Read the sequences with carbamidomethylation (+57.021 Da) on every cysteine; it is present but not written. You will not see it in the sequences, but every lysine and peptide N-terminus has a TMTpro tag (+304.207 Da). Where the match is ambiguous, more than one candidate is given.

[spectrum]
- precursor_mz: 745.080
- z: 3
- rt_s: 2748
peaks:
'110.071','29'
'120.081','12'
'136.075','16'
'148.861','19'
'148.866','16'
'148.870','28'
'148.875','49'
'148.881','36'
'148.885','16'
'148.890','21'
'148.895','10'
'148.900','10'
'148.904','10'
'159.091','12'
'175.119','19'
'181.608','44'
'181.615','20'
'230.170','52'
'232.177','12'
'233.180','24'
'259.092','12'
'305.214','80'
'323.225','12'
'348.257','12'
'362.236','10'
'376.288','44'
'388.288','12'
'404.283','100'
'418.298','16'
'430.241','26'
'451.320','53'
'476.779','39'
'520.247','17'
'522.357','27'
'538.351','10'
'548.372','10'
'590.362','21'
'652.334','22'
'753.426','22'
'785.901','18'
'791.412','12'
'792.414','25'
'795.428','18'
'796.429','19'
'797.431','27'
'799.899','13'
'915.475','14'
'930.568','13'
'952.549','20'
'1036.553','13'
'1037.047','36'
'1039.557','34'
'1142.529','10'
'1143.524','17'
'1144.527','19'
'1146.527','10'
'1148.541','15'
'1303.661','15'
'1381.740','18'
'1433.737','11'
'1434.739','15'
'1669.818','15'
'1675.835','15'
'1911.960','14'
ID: VWYVSNIDGTHIAK, carrying a sodium ion in place of a proton (+21.982 Da) at an undetermined site
Confidence: probable, 90%
Runners-up: none found
Protein match: Glucose-6-phosphate isomerase (GPI, P06744); Taxon: Homo sapiens
Ions assigned: {"451.320": "y1", "522.357": "y2", "930.568": "y6", "1381.740": "y10", "915.475": "y13^2", "404.283": "b1", "590.362": "b2", "753.426": "b3", "1303.661": "b8", "799.899": "b11^2", "376.288": "a1", "110.071": "Imm-H", "136.075": "Imm-Y", "159.091": "Imm-W", "305.214": "whole tag"}

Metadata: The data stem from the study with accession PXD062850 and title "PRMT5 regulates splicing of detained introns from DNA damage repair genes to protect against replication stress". The sample was obtained from Homo sapiens. Experimental condition: material: Merkel cell carcinoma cells. The proteins underwent trypsin digestion. Setup: Orbitrap Eclipse, HCD.